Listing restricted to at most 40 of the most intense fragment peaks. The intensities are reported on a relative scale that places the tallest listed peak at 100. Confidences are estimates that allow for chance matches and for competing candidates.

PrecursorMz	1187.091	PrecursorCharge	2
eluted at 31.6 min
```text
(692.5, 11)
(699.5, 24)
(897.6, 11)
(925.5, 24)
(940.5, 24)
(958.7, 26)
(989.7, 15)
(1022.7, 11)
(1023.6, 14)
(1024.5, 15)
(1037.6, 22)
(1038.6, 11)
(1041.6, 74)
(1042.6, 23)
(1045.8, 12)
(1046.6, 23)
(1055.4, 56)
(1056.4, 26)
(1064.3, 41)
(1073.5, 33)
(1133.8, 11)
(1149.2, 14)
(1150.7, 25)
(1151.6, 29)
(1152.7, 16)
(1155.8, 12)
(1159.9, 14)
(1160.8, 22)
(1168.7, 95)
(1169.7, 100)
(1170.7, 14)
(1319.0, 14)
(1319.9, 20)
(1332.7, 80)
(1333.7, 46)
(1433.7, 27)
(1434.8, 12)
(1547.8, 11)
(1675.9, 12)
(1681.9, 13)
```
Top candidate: ALAAAASAAQNTPSGTNALTTSSSPL
Match probability: 0.60
Measured neutral mass: 2372.167 Da
Peak identities:
692.5: y7
940.5: b11
1023.6: b12-H2O
1024.5: b12-NH3
1041.6: b12
1042.6: b12 13C
1073.5: y11-H2O
1332.7: y14
1333.7: y14 13C
1433.7: y15
1434.8: y15 13C
1547.8: y16
1675.9: y17
1681.9: b19

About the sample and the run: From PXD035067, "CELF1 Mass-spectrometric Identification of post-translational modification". Sample from Homo sapiens. Sample conditions: strain: MCF-10A; material: cells, GFP-CELF1 immunoprecipitate gel band; genotype: overexpression of GFP-tagged wild-type CELF1; extract: chymotrypsin digest. Cleaved with chymotrypsin. Instrument = Orbitrap Fusion Lumos; fragmentation = CID. Fragments were measured at unit resolution, so match them within 0.5 m/z.